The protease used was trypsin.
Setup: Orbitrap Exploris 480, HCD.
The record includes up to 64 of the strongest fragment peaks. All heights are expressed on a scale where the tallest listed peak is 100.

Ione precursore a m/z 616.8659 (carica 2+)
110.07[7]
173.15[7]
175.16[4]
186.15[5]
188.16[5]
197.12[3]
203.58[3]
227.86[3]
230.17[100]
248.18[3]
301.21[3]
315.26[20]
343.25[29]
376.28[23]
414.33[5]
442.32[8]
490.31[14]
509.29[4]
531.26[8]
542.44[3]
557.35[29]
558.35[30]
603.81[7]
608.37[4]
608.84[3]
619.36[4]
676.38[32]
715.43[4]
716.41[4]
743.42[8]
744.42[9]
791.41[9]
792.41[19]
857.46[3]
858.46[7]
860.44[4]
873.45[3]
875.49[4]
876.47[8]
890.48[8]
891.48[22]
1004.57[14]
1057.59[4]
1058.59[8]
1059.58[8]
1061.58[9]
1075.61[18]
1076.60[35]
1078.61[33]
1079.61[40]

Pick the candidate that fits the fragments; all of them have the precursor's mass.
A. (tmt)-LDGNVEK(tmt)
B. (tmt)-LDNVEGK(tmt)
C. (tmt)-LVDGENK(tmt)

C
Matched ions (b and y): 4 for A, 4 for B and 11 for C.

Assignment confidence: 99%
Fragment ions:
230.17  tag ion
676.38  y4
557.35  b3
343.25  b1
376.28  y1
315.26  a1
490.31  y2
791.41  y5
442.32  b2
743.42  b5
890.48  y6
414.33  a2
619.36  y3
873.45  y6-NH3
857.46  b6